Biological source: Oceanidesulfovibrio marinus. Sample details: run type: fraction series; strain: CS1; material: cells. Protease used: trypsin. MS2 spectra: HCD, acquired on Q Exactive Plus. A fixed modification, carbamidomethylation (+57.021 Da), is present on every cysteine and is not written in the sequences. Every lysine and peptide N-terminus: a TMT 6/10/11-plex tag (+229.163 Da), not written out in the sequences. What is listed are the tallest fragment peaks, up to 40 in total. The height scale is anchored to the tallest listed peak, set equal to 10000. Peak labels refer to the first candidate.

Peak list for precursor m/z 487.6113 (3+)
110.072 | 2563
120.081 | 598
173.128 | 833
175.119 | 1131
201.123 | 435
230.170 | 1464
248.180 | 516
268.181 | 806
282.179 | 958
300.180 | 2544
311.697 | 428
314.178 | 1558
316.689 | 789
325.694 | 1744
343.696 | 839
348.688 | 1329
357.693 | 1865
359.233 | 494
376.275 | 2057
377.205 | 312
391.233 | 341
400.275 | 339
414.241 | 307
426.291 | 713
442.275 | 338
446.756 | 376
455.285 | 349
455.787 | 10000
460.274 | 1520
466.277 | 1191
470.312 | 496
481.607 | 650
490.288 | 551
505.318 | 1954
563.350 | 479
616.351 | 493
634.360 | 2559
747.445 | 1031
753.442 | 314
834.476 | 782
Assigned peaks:
  110.072 H immonium
  230.170 whole tag
  314.178 b3^2
  348.688 b4-H2O^2
  357.693 b4^2
  376.275 y1
  377.205 b1
  426.291 b2-CH4SO
  466.277 p-CH4SO^3
  481.607 p-H2O^3
  490.288 b2
  505.318 y2
  563.350 b3-CH4SO
  616.351 y3-H2O
  634.360 y3
  747.445 y4
  834.476 y5
Leading candidate: M[Oxidation]LHSLEEK (almost certain, 99%)
Chemical formula: C58[13C]8H111N13[15N]2O19S
Calculated monoisotopic mass: 1459.8110 Da
Mass error: +0.7 ppm
Backbone bonds with an ion: 7 of 7
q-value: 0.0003
Neutral mass: 1459.812 Da